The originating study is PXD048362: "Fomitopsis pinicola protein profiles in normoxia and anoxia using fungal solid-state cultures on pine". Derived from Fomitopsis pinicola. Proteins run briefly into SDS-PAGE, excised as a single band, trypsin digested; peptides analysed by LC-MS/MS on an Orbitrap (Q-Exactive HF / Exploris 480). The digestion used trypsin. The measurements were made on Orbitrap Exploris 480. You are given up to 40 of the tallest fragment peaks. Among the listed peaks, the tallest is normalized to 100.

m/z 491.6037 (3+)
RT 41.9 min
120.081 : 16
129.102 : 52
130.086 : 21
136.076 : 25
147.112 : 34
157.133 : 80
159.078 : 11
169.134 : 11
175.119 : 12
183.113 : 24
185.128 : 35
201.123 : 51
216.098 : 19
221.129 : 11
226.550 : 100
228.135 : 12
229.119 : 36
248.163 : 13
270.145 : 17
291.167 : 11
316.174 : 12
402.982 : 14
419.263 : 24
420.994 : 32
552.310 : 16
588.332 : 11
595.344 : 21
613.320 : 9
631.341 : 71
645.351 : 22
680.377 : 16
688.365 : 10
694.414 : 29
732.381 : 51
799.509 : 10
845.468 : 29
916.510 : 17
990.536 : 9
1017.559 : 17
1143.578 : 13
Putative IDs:
  LDLNTALTPDKGSK [secure]
Elemental formula: C63H109N17O23
Error: +0.7 ppm
Backbone bonds with an ion: 9 of 13
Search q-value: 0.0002
Identified fragments:
  147.112 y1
  291.167 y3
  419.263 y4
  631.341 y6
  316.174 y6 2+
  732.381 y7
  845.468 y8
  916.510 y9
  1017.559 y10
  229.119 b2
  129.102 y1-H2O
  130.086 y1-NH3
  201.123 a2